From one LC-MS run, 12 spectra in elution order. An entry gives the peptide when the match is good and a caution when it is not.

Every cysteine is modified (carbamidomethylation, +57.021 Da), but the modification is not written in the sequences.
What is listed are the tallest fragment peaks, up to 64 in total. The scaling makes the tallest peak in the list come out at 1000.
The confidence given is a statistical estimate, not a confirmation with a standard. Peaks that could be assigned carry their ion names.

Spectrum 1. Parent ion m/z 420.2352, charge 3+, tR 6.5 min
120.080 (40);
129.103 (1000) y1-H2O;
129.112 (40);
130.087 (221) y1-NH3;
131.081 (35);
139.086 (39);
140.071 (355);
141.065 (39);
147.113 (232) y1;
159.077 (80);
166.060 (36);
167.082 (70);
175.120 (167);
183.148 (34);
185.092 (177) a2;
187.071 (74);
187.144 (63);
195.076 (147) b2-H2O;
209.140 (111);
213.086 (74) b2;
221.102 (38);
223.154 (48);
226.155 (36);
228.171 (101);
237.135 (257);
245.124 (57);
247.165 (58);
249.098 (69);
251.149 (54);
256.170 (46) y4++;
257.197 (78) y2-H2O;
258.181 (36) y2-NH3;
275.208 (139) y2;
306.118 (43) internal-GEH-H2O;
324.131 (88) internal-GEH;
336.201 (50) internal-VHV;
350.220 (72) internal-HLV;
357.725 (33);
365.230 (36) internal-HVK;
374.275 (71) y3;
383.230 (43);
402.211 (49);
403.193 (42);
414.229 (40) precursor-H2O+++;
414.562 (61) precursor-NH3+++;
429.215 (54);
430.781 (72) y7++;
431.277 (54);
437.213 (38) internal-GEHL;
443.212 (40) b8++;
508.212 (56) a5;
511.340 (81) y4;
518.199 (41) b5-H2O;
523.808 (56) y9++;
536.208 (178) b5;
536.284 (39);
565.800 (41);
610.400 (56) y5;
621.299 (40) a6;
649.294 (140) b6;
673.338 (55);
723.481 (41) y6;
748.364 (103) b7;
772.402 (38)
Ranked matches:
#1 ET[Dehydrated]GEHLVHVKK	55%
#2 E[Dehydrated]TGEHLVHVKK	35%

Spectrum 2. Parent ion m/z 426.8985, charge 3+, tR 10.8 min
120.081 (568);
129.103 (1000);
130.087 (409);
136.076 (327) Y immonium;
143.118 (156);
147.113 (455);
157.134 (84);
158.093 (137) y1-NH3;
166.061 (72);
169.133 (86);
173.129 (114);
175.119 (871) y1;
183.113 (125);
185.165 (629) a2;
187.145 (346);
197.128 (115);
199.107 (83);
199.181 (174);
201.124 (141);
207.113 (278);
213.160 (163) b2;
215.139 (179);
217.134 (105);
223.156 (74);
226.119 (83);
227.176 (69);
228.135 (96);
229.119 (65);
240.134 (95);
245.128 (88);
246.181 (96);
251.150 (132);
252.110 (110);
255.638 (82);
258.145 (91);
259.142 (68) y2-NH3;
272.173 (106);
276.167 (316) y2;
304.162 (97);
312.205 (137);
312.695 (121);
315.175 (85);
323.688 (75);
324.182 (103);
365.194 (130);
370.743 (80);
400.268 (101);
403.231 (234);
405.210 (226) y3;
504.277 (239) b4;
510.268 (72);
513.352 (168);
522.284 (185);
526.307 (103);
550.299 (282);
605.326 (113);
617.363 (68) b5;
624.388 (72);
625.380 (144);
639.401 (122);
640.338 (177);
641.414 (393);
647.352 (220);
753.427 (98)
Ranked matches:
#1 VLQYLQQETR selected as M+1	75%
#2 VLQYLQQ[Deamidated]ETR	5%
#3 VLQYLQ[Deamidated]QETR	5%

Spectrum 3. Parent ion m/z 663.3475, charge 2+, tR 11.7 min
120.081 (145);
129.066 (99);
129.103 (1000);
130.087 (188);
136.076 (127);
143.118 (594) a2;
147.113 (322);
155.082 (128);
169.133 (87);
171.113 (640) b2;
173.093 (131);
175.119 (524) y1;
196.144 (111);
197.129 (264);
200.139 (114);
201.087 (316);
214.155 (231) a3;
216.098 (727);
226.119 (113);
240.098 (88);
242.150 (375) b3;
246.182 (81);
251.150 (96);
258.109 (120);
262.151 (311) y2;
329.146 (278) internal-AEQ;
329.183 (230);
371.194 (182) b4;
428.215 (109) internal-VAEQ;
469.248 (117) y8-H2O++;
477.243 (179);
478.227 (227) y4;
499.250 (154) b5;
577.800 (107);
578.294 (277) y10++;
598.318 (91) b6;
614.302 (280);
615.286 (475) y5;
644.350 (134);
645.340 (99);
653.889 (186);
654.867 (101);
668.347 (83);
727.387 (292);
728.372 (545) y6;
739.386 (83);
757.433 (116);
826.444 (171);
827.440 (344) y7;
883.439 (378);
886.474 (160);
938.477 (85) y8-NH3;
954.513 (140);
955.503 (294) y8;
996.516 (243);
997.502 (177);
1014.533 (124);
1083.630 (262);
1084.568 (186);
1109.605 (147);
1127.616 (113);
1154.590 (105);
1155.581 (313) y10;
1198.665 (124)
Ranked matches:
#1 AVAEQVLHSQ[Deamidated]SR	95%
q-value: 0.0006

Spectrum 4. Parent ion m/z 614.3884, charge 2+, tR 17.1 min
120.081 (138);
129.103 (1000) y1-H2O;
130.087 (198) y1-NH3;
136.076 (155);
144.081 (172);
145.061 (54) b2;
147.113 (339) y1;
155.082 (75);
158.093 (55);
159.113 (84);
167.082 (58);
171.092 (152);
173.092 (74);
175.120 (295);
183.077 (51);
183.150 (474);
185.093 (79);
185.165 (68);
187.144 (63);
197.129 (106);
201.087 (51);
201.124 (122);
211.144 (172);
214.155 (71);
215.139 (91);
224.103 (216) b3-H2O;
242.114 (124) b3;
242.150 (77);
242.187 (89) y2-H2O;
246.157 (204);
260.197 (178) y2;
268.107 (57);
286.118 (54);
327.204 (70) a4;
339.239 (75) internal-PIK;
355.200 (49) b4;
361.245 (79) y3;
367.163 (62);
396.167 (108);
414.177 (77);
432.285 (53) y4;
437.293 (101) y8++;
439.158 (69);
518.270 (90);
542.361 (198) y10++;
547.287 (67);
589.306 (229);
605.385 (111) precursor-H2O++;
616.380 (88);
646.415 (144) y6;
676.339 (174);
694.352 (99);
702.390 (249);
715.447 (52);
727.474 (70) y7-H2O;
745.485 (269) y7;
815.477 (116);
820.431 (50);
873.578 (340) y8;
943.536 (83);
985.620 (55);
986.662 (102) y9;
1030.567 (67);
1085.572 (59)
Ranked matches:
#1 GSPIKVTLATLK	99%
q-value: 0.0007 | Termini: one end was not made by the enzyme

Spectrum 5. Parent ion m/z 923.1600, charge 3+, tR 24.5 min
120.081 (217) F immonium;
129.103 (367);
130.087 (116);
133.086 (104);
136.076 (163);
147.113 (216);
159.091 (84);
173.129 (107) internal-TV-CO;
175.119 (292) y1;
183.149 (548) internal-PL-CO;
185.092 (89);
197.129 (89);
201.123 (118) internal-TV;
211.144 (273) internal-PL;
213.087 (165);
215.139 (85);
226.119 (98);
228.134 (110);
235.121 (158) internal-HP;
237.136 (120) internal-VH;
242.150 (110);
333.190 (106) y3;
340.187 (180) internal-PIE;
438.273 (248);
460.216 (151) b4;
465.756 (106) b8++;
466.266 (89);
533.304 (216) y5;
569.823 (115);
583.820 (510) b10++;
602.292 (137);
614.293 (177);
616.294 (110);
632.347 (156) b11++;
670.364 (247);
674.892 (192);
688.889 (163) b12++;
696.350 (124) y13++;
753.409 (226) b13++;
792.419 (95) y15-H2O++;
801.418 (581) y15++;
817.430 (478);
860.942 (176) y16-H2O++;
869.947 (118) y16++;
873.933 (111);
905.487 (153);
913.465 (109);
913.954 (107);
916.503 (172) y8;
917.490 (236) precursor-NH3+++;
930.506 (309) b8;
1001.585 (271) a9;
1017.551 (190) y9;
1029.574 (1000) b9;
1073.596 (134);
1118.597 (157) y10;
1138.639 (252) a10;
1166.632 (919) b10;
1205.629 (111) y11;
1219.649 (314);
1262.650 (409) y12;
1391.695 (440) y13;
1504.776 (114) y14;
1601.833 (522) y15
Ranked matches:
#1 SSERPLFLVHPIEGSTTVFHSLASR	99%
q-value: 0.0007 | Termini: one end was not made by the enzyme

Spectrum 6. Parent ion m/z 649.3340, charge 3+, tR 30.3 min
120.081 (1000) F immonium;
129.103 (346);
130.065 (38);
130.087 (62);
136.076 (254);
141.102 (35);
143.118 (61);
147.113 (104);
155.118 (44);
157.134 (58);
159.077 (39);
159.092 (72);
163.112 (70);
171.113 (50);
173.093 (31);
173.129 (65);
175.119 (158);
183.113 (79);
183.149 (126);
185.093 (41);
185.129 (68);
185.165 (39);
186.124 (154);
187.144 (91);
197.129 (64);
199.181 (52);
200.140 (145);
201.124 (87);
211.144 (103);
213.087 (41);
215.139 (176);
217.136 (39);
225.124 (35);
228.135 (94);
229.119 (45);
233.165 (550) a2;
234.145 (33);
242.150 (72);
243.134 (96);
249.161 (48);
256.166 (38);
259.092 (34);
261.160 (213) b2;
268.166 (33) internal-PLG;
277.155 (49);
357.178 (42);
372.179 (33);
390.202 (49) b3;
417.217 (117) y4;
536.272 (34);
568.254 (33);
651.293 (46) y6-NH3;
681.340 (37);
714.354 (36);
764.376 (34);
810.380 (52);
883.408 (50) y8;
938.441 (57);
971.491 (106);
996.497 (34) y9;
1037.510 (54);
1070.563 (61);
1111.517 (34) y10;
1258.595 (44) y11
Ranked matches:
#1 FLEIGKFDLSQNHPLGM	90%
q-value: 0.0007 | Termini: one end was not made by the enzyme

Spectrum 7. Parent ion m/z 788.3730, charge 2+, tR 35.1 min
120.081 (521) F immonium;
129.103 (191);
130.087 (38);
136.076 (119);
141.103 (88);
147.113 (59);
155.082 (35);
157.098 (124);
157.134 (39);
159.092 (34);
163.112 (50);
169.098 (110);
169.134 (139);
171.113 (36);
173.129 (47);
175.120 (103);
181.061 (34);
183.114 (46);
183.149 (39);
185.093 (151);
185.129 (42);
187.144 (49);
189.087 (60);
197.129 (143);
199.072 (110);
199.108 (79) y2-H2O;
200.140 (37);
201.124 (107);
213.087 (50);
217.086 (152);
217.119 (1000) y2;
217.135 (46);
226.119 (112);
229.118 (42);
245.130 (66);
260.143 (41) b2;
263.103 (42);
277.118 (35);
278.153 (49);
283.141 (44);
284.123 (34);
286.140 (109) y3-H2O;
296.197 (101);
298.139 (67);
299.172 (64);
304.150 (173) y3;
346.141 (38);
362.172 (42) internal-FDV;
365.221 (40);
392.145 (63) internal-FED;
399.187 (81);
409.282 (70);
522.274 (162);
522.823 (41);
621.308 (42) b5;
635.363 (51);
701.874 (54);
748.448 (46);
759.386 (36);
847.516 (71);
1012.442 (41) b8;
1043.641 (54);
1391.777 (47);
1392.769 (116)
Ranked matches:
#1 MKFDVFEDFISPT	80%

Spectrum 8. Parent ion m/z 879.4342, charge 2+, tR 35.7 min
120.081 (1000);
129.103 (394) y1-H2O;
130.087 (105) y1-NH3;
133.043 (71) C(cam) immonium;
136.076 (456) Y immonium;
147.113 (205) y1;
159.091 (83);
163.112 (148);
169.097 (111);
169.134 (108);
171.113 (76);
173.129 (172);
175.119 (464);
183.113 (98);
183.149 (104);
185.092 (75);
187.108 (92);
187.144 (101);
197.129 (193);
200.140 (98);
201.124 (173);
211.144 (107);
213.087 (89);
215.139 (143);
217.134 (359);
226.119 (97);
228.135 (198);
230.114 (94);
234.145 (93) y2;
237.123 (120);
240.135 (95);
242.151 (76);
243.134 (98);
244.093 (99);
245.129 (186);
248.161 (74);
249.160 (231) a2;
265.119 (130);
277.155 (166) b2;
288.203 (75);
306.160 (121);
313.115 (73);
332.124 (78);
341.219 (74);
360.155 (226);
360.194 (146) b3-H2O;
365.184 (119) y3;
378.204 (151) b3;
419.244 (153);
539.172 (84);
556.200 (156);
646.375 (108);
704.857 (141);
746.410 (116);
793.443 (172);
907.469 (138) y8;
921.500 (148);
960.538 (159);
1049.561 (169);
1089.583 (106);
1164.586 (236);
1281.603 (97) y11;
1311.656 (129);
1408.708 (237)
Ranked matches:
#1 LYTVCDVAMNIIMSK	90%

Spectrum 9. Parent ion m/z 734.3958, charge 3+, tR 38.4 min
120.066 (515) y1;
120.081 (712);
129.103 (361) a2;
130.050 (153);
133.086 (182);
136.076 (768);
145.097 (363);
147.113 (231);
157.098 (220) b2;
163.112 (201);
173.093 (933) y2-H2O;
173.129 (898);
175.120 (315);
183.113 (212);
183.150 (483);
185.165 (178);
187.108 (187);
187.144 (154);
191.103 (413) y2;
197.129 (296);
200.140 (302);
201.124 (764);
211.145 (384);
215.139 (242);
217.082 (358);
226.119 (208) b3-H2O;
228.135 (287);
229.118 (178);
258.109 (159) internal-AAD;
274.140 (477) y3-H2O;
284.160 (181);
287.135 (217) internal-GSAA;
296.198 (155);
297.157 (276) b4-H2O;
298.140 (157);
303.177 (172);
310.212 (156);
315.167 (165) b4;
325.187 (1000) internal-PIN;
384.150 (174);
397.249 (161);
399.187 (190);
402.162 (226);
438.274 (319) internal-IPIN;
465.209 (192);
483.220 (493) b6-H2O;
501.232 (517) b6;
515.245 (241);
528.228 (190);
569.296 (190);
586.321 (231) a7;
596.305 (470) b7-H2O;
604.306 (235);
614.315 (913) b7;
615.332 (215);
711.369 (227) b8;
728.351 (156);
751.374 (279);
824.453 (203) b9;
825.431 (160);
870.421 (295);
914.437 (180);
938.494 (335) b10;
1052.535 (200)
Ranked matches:
#1 VGSAADIPINISETDLSLLTAT	90%
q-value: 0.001 | Termini: one end was not made by the enzyme

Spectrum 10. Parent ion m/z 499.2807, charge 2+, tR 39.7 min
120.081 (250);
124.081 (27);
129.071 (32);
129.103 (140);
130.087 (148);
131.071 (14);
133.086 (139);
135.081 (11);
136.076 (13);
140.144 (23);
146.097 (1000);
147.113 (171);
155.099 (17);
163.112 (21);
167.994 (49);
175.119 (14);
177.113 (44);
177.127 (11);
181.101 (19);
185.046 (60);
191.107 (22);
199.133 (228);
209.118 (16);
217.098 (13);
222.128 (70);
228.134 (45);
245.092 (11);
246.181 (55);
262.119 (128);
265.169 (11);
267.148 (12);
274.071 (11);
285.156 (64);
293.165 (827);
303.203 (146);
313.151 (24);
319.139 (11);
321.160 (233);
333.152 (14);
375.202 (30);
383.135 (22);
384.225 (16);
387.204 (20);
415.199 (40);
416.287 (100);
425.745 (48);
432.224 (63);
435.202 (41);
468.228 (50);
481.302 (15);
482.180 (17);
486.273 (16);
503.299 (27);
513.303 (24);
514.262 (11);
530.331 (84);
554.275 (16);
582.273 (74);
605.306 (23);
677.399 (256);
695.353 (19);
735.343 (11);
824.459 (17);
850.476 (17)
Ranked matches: no peptide assigned

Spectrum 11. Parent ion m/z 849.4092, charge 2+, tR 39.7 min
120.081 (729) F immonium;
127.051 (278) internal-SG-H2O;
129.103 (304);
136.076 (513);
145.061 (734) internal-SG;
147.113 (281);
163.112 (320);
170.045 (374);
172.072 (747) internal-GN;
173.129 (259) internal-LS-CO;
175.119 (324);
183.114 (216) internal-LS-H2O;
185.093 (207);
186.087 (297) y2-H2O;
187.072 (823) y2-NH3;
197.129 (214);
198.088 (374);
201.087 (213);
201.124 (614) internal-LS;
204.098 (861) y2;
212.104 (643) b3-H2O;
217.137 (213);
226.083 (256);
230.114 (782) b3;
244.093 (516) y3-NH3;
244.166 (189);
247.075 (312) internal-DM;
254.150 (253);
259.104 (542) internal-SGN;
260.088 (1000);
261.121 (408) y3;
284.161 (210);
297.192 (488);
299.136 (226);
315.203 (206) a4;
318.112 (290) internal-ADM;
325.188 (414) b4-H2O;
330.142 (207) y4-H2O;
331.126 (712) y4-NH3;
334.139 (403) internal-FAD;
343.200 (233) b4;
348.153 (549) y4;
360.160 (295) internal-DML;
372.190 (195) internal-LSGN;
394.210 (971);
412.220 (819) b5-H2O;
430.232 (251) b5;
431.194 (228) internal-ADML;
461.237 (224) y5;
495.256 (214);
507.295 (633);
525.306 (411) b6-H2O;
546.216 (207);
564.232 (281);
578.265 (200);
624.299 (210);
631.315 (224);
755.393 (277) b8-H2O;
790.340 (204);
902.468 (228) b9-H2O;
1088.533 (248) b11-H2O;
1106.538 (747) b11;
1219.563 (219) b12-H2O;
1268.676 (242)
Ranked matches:
#1 AGTLSITEFADMLSGNA	99%
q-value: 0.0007 | Termini: one end was not made by the enzyme

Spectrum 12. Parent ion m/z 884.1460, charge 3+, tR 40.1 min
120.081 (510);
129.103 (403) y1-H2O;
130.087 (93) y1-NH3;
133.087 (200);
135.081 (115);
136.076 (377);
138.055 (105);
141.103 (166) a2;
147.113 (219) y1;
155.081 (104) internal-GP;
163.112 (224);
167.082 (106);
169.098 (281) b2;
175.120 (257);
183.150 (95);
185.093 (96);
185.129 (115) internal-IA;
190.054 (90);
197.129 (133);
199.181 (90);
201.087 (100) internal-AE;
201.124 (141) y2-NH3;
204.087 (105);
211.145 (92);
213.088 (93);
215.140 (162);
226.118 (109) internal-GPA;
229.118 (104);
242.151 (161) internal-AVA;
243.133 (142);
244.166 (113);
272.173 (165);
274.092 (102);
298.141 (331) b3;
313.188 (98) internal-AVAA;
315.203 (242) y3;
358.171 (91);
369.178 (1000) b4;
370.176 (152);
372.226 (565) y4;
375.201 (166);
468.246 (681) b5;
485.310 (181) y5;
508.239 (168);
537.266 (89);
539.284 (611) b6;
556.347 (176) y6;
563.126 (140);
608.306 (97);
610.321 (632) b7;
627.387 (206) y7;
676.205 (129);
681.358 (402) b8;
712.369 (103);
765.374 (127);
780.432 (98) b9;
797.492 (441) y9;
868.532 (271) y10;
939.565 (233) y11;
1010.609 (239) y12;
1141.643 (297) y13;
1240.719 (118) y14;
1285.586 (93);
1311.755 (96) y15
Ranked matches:
#1 [Delta:H(2)C(2)]-AAEAVAAAVGTGATTAAVMAAAGIAAIGPAK	90%
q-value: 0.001

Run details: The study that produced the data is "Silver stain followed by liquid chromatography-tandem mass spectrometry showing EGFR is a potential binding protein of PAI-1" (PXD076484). Derived from Homo sapiens. Enzyme used for proteolysis: trypsin. Fragmentation: HCD; instrument: Q Exactive Plus.